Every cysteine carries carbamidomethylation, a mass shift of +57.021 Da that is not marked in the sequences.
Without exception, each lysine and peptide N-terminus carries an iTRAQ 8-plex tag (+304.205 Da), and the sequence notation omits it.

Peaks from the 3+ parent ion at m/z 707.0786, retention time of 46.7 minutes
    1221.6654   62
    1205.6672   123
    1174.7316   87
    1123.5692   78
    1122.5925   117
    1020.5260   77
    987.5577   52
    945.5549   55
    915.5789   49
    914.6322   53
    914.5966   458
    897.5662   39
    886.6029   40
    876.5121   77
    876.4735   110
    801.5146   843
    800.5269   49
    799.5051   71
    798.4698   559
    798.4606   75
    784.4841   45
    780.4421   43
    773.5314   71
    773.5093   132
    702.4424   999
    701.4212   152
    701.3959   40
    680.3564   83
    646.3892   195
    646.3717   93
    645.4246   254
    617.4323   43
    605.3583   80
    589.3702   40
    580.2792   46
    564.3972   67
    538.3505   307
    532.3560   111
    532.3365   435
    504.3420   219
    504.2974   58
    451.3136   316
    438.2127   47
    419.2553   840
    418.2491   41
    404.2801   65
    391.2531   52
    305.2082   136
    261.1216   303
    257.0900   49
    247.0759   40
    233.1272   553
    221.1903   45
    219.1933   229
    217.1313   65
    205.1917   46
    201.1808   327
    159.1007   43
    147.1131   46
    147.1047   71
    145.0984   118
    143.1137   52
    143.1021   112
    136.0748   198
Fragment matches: {"y1": 451.31, "y2": 538.35, "y3": 701.42, "y4": 798.47, "y7": 1205.67, "b1": 419.26, "b2": 532.34, "b3": 645.42, "b4": 702.44, "b5": 801.51, "b6": 914.60, "b8": 1174.73, "y4-H2O": 780.44, "b5-NH3": 784.48, "b6-NH3": 897.57, "a1": 391.25, "a2": 504.34, "a3": 617.43, "a6": 886.60, "int(PY-CO)": 233.13, "int(PY)": 261.12, "imm Y": 136.07}
Top hit: NIIGVIPYFPYSK
Est. probability: 99%
Share of listed intensity explained: 67% | Bond coverage: 11 of 12 | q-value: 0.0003 | Organism: Mus musculus | Neutral mass: 2118.214 Da | Stretches of unproven order: P7-Y8

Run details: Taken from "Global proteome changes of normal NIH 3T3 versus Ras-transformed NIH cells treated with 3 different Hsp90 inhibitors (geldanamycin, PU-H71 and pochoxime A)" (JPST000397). The specimen is from Mus musculus. Experimental condition: material: cultured fibroblast cells; time: 24 h treatment; medium: DMEM with 10% fetal bovine serum; mixed in run: normal NIH-3T3 and Ras-transformed NIH-3T3 cells treated with vehicle (DMSO), geldanamycin, PU-H71 or pochoxime A. Digested with trypsin. Acquisition instrument: TripleTOF 5600.